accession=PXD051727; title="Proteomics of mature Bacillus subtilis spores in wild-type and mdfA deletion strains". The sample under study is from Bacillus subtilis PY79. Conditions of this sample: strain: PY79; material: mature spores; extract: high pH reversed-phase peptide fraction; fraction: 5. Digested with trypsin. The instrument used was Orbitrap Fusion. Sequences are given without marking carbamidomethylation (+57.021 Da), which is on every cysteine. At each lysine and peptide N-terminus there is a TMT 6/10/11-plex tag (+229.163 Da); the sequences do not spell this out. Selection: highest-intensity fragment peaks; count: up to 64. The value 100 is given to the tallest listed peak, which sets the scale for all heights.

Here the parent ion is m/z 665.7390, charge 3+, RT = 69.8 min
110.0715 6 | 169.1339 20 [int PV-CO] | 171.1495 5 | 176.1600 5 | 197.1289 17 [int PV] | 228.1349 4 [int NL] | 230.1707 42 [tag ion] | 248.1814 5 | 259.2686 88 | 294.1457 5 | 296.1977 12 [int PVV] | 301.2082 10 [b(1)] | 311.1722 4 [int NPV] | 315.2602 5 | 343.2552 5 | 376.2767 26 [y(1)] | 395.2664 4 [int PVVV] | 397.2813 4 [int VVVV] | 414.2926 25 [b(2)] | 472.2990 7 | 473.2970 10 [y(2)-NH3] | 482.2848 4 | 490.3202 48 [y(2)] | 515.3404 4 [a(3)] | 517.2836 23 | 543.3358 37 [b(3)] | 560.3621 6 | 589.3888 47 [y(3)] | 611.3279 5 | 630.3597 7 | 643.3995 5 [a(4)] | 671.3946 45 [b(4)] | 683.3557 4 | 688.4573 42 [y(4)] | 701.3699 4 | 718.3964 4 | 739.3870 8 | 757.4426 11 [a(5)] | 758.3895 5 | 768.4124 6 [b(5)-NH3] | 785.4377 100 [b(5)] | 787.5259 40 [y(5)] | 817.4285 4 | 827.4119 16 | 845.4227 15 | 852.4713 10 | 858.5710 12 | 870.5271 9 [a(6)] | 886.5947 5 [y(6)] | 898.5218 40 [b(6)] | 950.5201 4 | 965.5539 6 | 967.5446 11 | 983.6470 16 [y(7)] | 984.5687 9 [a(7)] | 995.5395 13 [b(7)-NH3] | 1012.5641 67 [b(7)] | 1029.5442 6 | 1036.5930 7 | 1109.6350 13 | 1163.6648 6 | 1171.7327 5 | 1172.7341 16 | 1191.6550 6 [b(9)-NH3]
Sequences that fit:
1. ALEQNLNPVVVVNK: 99%
Mods: only the fixed ones
Calculated monoisotopic mass: 1994.1930 Da
Precursor error: +1.1 ppm
Intensity explained: 69%
Cleavages seen: 13 of 13
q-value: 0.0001
Protein: Large ribosomal subunit assembly factor BipA (bipA, O07631)
Residues: 118-131
Species: Bacillus subtilis
Precursor neutral mass: 1994.195 Da
Residues the ladder does not order: none